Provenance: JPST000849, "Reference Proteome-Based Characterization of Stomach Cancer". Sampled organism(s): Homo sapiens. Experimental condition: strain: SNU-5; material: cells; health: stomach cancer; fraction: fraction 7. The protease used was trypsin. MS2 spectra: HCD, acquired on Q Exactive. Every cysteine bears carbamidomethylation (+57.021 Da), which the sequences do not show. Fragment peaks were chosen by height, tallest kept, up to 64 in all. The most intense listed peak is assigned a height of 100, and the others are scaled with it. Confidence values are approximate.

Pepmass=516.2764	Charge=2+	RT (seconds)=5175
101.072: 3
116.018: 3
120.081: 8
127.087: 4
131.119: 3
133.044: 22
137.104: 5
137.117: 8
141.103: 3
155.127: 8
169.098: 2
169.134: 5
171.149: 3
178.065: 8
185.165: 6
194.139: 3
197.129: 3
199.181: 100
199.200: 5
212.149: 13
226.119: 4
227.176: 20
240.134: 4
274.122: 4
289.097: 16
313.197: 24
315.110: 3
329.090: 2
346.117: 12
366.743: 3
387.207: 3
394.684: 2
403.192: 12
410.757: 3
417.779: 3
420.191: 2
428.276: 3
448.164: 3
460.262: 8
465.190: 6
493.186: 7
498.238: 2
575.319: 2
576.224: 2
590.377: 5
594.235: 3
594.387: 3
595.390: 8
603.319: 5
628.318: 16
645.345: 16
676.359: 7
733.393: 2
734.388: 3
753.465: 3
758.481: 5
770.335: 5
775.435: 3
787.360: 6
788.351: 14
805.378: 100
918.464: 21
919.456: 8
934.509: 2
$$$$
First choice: IICQGFTGK[Label:13C(6)15N(2)] (confidence 0.99)
Chemical formula: C39[13C]6H74N10[15N]2O13S; Theoretical neutral mass: 1030.5361 Da; Precursor mass error: +2.1 ppm; Protein's organism: Homo sapiens
Explained peaks: [(805.378, "y7"), (199.181, "a2"), (313.197, "y3"), (133.044, "imm C(cam)"), (918.464, "y8"), (227.176, "b2"), (628.318, "y6-NH3"), (645.345, "y6"), (289.097, "int CQ"), (788.351, "y7-NH3"), (212.149, "y2"), (403.192, "y7++"), (346.117, "int CQG"), (155.127, "y1"), (137.117, "y1-H2O"), (120.081, "imm F"), (460.262, "y4"), (493.186, "int CQGF"), (787.360, "y7-H2O"), (274.122, "int IC"), (387.207, "b3"), (101.072, "imm Q"), (194.139, "y2-H2O"), (498.238, "b4-NH3"), (394.684, "y7-NH3++")]